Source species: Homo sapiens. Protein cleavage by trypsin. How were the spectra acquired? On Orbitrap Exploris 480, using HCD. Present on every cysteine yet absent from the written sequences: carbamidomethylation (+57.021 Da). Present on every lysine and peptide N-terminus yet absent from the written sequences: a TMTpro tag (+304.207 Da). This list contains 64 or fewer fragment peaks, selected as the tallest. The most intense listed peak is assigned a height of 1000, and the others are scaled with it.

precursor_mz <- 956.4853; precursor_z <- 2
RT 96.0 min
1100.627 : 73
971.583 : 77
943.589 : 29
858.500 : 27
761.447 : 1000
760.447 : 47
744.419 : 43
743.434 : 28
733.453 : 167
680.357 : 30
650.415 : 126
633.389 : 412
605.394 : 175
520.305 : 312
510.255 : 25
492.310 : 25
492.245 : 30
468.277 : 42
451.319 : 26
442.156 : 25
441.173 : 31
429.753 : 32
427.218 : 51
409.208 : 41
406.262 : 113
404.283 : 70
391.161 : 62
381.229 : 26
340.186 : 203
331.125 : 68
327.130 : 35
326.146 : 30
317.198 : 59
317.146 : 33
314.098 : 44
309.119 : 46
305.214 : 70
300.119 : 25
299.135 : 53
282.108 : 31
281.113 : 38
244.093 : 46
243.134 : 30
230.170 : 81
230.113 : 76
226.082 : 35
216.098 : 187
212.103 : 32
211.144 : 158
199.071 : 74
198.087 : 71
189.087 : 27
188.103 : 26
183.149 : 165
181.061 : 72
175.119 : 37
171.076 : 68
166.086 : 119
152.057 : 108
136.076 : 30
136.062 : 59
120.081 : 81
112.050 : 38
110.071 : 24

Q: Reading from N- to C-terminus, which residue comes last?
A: That is phenylalanine (F).

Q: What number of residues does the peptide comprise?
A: 14 residues.

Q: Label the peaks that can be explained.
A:
ion	m/z
y1+	166.086
y2+	281.113
b1+	406.262
b2+	520.305
b3+	633.389
b4+	761.447
b5+	858.500
b6+	971.583
b7+	1100.627
y3-H2O+	391.161
b4-H2O+	743.434
b4-NH3+	744.419
a2+	492.310
a3+	605.394
a4+	733.453
a6+	943.589
int. ST-H2O	171.076
int. PL-CO	183.149
int. QS-CO	188.103
int. ST	189.087
int. QS-H2O	198.087
int. PL	211.144
int. TQ-H2O	212.103
int. QS	216.098
int. TQ	230.113
int. LE	243.134
int. QD	244.093
int. STQ-H2O	299.135
int. STQ	317.146
int. SQD	331.125
int. PLE	340.186
int. PLES	427.218
F immonium	120.081
tag ion	305.214

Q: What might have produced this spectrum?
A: TNLQPLESTQSQDF [99%]

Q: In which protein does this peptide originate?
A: DNA replication complex GINS protein PSF2 (GINS2, Q9Y248), residues 172 to 185.

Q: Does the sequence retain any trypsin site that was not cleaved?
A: No missed cleavages.

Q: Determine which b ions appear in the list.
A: b1, b2, b3, b4, b5, b6 and b7.